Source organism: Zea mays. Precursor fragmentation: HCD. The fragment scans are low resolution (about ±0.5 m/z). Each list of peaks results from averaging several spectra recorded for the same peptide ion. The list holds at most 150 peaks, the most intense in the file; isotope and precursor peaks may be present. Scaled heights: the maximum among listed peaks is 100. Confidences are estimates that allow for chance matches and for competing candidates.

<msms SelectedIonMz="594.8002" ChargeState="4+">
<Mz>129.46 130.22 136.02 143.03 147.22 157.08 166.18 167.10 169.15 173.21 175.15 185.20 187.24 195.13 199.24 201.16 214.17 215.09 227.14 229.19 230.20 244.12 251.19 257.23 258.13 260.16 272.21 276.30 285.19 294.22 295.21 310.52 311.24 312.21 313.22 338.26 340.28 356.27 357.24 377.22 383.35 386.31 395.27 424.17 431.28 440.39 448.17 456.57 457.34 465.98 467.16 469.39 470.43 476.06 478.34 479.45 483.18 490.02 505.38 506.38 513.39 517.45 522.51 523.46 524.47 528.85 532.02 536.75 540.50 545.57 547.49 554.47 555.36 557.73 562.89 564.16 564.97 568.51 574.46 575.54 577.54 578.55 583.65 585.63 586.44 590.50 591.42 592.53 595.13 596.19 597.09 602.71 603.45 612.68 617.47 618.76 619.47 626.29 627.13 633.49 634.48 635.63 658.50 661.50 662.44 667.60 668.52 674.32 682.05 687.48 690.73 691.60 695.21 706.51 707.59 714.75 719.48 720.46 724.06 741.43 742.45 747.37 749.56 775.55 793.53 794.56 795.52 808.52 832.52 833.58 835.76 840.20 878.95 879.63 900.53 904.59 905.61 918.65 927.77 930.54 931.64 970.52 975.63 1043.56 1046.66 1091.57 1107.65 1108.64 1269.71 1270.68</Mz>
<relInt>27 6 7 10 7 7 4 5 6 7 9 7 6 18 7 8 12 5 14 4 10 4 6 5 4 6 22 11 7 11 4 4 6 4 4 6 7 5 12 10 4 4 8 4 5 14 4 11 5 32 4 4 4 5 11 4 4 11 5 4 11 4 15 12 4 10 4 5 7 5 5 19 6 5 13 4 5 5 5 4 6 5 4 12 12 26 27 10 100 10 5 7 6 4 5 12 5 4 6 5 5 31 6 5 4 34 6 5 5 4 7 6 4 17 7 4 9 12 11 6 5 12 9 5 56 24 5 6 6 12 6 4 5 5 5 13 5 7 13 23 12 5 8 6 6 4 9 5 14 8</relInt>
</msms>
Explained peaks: 175.15 is y_1, 195.13 is b_2, 276.30 is y_2, 294.22 is b_3, 377.22 is y_3 or b_4-H2O, 395.27 is b_4, 440.39 is b_9^2, 465.98 is y_8^2, 478.34 is y_4, 479.45 is y_4 M+1, 490.02 is b_10^2, 505.38 is b_5-H2O, 554.47 is b_11^2, 590.50 is precursor-H2O^4, 591.42 is y_5, 592.53 is y_5 M+1, 635.63 is y_11^2, 667.60 is b_13^2, 706.51 is y_6, 724.06 is b_14^2, 747.37 is y_21^3 or b_8-NH3, 749.56 is y_13^2, 793.53 is y_7, 794.56 is y_7 M+1, 878.95 is y_16^2, 927.77 is y_17^2, 930.54 is y_8, 931.64 is y_8 M+1, 1043.56 is y_9, 1091.57 is y_20^2, 1107.65 is b_11, 1108.64 is b_11 M+1, 1269.71 is y_11, 1270.68 is y_11 M+1
Best candidate: HGVTKPSGDVEPEIHSDLTTTR
Reliability: very strong, 99%
Molecular formula: C100H162N30O37
Theoretical neutral mass: 2375.1717 Da
Bond coverage: 16 of 21
Residues whose order the peaks leave open: H1-G2, S7-D9, P12-E13